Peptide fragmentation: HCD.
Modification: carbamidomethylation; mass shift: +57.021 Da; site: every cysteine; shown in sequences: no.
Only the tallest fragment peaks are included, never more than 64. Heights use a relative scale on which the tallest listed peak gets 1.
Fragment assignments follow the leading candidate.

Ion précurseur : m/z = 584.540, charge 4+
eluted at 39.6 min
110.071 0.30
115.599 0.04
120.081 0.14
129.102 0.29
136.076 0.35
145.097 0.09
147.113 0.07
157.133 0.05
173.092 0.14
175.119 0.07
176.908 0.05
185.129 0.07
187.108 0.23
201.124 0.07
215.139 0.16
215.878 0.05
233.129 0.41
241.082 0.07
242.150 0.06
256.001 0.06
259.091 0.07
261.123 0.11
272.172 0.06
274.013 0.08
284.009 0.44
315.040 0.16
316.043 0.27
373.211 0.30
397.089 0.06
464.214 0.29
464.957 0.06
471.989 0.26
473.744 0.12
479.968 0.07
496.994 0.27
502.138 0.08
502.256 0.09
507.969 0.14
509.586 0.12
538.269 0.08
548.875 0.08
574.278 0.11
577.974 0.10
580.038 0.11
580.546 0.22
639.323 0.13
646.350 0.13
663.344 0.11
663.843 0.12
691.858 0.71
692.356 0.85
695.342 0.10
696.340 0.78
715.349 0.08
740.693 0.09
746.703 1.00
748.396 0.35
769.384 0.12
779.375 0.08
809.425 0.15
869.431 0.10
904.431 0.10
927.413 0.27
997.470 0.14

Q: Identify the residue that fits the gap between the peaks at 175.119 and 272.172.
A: Here the gap is 97.053, a match for proline (P) with its residue mass of 97.053.

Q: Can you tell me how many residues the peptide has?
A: Residues: 20.

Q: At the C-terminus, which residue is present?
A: Arginine, R.

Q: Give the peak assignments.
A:
y1 +R 175.119
y2 +P 272.172
y4 +ET 502.256
y5 +H 639.323
y6 +G 696.340
y7 +L 809.425
y9++ +EH 538.269
y18+++ 692.356
y19+++ +Y 746.703
b2 +PY 261.123
b8++ 473.744
b10++ +SN 574.278
b12++ +LE 695.342
b13+++ +H 509.586
a2 233.129
p-H2O++++ 580.038
imm H 110.071
imm Y 136.076

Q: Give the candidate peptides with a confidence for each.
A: PYTRPTETSNLEHLGHETPR
Assignment confidence: almost certain
Alternatives: none found

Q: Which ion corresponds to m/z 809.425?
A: m/z 809.425, ion y7, the last 7 residues (LGHETPR), charge 1+.

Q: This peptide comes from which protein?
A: N-acetylglucosamine-1-phosphotransferase subunit gamma (GNPTG, Q9UJJ9), residues 269 to 288.

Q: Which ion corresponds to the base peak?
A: The ion y19+++ accounts for m/z 746.703: the last 19 residues (YTRPTETSNLEHLGHETPR), charge 3+.